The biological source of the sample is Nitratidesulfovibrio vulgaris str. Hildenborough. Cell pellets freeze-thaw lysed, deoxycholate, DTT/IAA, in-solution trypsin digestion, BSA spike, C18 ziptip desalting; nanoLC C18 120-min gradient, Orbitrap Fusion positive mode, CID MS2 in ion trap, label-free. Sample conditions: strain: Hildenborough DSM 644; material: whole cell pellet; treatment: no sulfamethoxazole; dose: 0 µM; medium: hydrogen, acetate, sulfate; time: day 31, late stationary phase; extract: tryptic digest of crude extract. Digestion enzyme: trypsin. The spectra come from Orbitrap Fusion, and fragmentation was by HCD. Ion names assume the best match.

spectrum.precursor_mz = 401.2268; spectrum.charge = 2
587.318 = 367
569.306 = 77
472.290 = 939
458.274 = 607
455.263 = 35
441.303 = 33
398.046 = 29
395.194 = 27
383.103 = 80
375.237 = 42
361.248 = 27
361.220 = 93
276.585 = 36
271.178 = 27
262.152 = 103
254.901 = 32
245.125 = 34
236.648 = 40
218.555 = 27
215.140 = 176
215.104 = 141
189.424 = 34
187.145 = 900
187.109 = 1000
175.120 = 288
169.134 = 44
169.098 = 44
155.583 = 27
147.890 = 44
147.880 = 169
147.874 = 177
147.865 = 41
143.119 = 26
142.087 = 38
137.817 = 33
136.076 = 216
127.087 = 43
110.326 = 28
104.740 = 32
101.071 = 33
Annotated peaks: int VS-H2O = 169.098; y1 = 175.120; int VS = 187.109; a2 = 187.145; b2 = 215.140; y2-NH3 = 245.125; y2 = 262.152; y3 = 361.220; y4 = 458.274; y5-H2O = 569.306; y5 = 587.318
Candidate: TLEPVSR
Conf.: confident, 99%
PTMs: none
Monoisotopic mass: 800.4392 Da
Precursor error: -0.2 ppm
Bond coverage: 5 of 6
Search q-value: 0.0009
From protein: Ferrous iron transport protein B (feoB, Q728N2)
Precursor neutral mass: 800.439 Da
Order not shown by the fragments: T1-L2